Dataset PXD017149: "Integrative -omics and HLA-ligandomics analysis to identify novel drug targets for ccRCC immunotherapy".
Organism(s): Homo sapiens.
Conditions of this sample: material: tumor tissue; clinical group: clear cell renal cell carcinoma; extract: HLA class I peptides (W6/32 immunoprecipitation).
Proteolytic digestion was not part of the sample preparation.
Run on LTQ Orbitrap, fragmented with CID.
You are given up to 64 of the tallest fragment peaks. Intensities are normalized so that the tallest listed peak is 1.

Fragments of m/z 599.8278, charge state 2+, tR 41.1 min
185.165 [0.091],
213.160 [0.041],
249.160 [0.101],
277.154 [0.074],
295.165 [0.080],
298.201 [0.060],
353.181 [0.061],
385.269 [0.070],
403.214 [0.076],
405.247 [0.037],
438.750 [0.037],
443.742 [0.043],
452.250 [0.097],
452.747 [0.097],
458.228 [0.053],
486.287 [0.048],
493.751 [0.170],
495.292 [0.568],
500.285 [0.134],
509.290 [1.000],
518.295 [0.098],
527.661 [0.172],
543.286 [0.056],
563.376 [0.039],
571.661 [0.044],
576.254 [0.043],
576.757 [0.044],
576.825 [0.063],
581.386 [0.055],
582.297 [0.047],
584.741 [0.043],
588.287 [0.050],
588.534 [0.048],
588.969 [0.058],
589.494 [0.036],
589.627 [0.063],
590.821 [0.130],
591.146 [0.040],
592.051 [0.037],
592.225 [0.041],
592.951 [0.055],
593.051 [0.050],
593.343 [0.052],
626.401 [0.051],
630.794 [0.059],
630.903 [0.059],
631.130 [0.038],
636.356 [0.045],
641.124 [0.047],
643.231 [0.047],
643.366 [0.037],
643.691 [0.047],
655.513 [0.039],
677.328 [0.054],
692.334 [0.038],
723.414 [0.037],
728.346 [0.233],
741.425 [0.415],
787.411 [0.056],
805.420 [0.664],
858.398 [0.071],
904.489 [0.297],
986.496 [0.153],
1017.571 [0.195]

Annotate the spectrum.
185.165 is a2, 213.160 is b2, 277.154 is y2-H2O, 295.165 is y2, 443.742 is b7-H2O²⁺, 452.747 is b7²⁺, 458.228 is y3, 493.751 is y7²⁺, 500.285 is b8-H2O²⁺, 509.290 is b8²⁺, 543.286 is y8²⁺, 590.821 is parent-H2O²⁺, 626.401 is b5, 723.414 is b6-H2O, 741.425 is b6, 858.398 is y6, 904.489 is b7, 986.496 is y7, 1017.571 is b8

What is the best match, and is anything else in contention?
LVKREDYLY (confidence 0.99)

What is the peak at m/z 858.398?
Peak m/z 858.398 -> y6: the last 6 residues (REDYLY), charge 1+.

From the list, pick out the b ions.
b2, b5, b6, b7 and b8.

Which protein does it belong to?
NADH dehydrogenase [ubiquinone] 1 subunit C2 (NDUFC2, O95298), residues 74 to 82 (not unique: other genes encoding it, 1).

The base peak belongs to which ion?
Assignment for m/z 509.290: b8²⁺, i.e. the first 8 residues (LVKREDYL), charge 2+.